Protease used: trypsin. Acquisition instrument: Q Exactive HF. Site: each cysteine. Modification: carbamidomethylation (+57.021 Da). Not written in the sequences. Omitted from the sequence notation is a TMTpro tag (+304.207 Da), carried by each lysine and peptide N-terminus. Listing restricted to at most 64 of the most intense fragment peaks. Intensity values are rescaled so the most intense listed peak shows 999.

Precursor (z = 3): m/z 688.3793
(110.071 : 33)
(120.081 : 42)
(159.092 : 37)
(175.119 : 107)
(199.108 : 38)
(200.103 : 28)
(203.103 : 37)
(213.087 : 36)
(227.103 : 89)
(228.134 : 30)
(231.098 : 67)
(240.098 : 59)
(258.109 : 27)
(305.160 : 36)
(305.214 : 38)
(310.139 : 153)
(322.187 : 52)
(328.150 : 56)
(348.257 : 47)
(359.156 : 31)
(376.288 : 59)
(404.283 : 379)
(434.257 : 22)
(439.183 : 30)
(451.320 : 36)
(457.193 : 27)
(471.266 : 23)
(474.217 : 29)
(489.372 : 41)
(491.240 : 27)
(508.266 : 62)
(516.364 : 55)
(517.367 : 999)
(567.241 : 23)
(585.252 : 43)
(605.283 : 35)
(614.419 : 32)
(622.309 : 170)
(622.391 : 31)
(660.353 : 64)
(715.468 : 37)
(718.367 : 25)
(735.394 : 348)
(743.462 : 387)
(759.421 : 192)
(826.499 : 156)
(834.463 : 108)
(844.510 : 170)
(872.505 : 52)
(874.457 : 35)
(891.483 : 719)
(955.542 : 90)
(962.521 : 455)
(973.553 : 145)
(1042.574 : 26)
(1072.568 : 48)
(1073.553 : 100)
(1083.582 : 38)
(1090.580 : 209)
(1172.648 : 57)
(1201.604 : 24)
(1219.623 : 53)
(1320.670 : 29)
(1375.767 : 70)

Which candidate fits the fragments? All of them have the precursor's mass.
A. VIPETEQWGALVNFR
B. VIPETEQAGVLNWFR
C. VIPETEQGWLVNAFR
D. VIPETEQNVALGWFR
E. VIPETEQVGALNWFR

Candidate B. Count of matched b and y ions: 12 for A, 18 for B, 12 for C, 13 for D and 15 for E.

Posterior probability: 0.99
Fragment ions: y1 = 175.119; y2 = 322.187; y3 = 508.266; y4 = 622.309; y5 = 735.394; y6 = 834.463; y7 = 891.483; y8 = 962.521; y9 = 1090.580; y10 = 1219.623; y11 = 1320.670; b1 = 404.283; b2 = 517.367; b3 = 614.419; b4 = 743.462; b5 = 844.510; b6 = 973.553; b8 = 1172.648; y2-NH3 = 305.160; y3-NH3 = 491.240; y4-NH3 = 605.283; y5-NH3 = 718.367; y7-NH3 = 874.457; y9-NH3 = 1073.553; y10-H2O = 1201.604; b5-H2O = 826.499; b6-H2O = 955.542; a1 = 376.288; a2 = 489.372; a4 = 715.468; PE-CO internal = 199.108; QA internal = 200.103; ET-CO internal = 203.103; ET-H2O internal = 213.087; PE internal = 227.103; LN internal = 228.134; ET internal = 231.098; EQ-H2O internal = 240.098; EQ internal = 258.109; PET-H2O internal = 310.139; PET internal = 328.150; TEQ internal = 359.156; PETE internal = 457.193; PETEQ internal = 585.252; immonium F = 120.081; immonium W = 159.092; tag ion = 305.214